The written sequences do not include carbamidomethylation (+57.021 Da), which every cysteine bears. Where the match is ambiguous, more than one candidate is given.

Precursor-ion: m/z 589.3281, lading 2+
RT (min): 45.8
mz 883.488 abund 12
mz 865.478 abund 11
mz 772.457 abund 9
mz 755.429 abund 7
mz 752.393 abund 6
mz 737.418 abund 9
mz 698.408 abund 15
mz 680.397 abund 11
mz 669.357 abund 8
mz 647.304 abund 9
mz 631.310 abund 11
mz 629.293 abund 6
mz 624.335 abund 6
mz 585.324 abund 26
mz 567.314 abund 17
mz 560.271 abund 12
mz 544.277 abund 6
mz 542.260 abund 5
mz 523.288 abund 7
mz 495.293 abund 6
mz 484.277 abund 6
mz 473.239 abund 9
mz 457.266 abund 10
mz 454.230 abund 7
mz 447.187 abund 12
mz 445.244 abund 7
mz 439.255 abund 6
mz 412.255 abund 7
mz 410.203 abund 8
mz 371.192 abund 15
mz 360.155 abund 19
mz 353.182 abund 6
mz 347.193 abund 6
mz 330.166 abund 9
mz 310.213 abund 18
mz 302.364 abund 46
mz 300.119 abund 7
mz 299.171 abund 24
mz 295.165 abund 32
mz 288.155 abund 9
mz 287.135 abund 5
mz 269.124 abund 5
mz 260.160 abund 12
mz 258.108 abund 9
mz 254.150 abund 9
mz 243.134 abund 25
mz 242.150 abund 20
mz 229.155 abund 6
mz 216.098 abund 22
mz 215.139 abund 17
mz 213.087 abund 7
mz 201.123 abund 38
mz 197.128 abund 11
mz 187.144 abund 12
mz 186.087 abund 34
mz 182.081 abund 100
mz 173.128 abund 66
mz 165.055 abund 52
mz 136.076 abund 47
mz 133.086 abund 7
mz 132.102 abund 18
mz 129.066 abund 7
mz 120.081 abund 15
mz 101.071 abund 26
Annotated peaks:
101.071: imm. Q
136.076: imm. Y
182.081: y1
187.144: a2
197.128: b2-H2O
215.139: b2
295.165: y2
299.171: int(QIG)
310.213: b3-H2O
353.182: int(IEQ-H2O)
371.192: int(IEQ)
412.255: int(IGQI)
439.255: b4-H2O
457.266: b4
484.277: int(IEQI)
567.314: b5-H2O
585.324: b5
680.397: b6-H2O
698.408: b6
737.418: b7-H2O
755.429: b7
865.478: b8-H2O
883.488: b8
Possible identities:
#1 LTIEQIGQIY [50%]
#2 LTIEQLGQIY [50%]
Precursor neutral mass: 1176.642 Da

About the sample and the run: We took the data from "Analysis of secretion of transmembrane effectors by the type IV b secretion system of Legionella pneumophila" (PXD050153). The origin of the sample is Legionella pneumophila. Digestion enzyme: trypsin. Fragmentation was carried out by HCD, with Q Exactive as the instrument.